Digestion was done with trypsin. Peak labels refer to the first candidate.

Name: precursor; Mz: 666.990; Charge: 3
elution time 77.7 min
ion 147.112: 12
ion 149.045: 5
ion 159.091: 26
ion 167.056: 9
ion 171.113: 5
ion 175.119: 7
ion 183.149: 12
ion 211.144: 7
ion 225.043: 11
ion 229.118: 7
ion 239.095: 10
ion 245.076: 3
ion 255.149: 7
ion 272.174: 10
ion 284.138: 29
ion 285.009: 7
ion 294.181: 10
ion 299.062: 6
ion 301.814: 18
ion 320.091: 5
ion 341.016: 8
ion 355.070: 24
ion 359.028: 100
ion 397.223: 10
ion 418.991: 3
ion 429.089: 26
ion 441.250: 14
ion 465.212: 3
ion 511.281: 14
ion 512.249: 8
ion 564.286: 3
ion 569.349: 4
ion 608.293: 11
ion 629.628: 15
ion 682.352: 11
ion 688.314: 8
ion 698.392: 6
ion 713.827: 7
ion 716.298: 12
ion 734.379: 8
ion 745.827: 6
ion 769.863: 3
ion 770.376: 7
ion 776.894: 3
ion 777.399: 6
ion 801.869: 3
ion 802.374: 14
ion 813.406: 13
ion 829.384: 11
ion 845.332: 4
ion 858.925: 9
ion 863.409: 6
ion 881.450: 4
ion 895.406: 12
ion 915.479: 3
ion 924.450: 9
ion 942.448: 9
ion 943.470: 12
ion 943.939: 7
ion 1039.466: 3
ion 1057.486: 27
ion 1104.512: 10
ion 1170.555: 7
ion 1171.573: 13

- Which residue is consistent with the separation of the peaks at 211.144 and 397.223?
  The gap is 186.079, which matches tryptophan (W), residue mass 186.079.

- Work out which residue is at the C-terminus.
  K, that is, lysine.

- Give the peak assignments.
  {"147.112": "y(1)", "294.181": "y(2)", "441.250": "y(3)", "569.349": "y(4)", "698.392": "y(5)", "813.406": "y(6)", "942.448": "y(7)", "1170.555": "y(9)", "801.869": "y(13)++", "211.144": "b(2)", "397.223": "b(3)", "682.352": "b(6)", "829.384": "b(7)", "1057.486": "b(9)", "1039.466": "y(8)-H2O", "924.450": "b(8)-H2O", "183.149": "a(2)", "320.091": "internal DGM[Oxidation]", "512.249": "internal PWLD", "159.091": "imm. W"}

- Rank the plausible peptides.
  LPWLDGM[Oxidation]LDEDEKFFK
Chance of being right: 99%

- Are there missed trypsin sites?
  1 skipped, after K13.

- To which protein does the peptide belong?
  Fructose-bisphosphate aldolase (SMACR_08213, A0A8S8ZDL3), residues 119 to 134.